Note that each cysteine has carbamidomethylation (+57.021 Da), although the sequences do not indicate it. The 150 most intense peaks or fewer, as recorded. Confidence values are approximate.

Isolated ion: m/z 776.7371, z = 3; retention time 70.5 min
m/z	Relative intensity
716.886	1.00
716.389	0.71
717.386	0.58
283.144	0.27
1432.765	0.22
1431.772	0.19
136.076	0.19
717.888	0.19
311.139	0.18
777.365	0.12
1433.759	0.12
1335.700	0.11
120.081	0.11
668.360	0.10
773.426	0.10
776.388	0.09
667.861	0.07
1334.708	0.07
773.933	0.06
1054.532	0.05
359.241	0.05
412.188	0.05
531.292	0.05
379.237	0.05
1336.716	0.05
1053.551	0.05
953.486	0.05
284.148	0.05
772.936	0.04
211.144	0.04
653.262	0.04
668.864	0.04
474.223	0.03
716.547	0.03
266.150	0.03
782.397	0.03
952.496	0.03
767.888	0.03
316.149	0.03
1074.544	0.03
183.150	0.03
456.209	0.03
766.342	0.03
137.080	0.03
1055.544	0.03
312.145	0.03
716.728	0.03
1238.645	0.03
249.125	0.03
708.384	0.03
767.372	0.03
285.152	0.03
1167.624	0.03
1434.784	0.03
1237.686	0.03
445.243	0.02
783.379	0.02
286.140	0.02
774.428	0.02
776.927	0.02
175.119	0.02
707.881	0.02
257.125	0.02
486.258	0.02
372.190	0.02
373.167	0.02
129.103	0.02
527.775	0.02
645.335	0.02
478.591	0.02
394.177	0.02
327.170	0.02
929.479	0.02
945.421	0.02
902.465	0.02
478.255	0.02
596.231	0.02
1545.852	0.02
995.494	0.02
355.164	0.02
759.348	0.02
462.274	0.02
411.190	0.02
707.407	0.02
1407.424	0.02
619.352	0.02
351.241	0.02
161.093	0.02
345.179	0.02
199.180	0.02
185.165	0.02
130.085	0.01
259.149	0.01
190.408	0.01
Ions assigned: none made
Proposed peptide: no reliable match

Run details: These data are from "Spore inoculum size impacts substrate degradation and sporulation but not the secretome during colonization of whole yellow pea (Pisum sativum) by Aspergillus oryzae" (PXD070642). Organisms in this study: Lathyrus oleraceus and Aspergillus oryzae RIB40. Conditions of this sample: material: aqueous extract of colonized pea; time: 7 days; medium: whole yellow pea (solid-state fermentation). Protein cleavage by trypsin. Spectra from Orbitrap Exploris 480.